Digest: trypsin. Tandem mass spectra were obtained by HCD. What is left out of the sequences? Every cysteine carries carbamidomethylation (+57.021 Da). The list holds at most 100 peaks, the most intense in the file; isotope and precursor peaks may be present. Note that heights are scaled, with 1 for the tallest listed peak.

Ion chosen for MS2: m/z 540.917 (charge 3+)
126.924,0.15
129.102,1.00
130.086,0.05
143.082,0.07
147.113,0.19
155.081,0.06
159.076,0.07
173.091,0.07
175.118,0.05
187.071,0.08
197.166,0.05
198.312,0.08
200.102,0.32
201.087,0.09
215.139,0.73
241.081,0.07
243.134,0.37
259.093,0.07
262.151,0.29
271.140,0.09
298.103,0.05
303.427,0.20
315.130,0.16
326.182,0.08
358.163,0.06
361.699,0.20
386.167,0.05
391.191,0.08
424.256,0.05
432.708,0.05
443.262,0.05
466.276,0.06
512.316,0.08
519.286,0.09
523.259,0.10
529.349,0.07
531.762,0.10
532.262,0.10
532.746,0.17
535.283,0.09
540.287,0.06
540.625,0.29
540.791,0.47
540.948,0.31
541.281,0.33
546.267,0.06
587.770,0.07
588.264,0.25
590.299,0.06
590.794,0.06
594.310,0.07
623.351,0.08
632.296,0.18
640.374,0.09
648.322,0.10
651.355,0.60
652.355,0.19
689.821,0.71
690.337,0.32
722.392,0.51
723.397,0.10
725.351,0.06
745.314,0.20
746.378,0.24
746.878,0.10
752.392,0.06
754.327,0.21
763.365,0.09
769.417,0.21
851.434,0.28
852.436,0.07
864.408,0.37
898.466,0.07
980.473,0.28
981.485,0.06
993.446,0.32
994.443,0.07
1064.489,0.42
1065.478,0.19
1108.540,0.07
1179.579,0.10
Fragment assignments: {"175.118": "y1", "215.139": "a2", "243.134": "b2", "262.151": "y2", "271.140": "AQA internal", "315.130": "DAQ internal", "358.163": "b3", "386.167": "DAQA internal", "391.191": "y3", "432.708": "y7 2+", "519.286": "y4", "532.746": "y9 2+", "587.770": "y10-H2O 2+", "588.264": "y10-NH3 2+", "632.296": "y11 2+", "648.322": "y5", "689.821": "y12 2+", "745.314": "y13-H2O 2+", "754.327": "y13 2+", "763.365": "y6", "864.408": "y7", "993.446": "y8", "994.443": "y8 isotope", "1064.489": "y9"}
Plausible peptides:
- LEDAQAETDEKESR	secure
Modifications: none | Formula: C64H105N19O30 | Calculated mass: 1619.7275 Da | Matched intensity: 36% | Cleavages seen: 12 of 13 | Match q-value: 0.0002 | Measured neutral mass: 1619.729 Da
Probably mixed in: KLAQAQEEAGQYRK [z=3] - y1 147.113, y3 466.276, b5 512.316, b6 640.374, y5 651.355, y6 722.392, b7 769.417, y7 851.434, b8 898.466, y8 980.473, y9 1108.540, y10 1179.579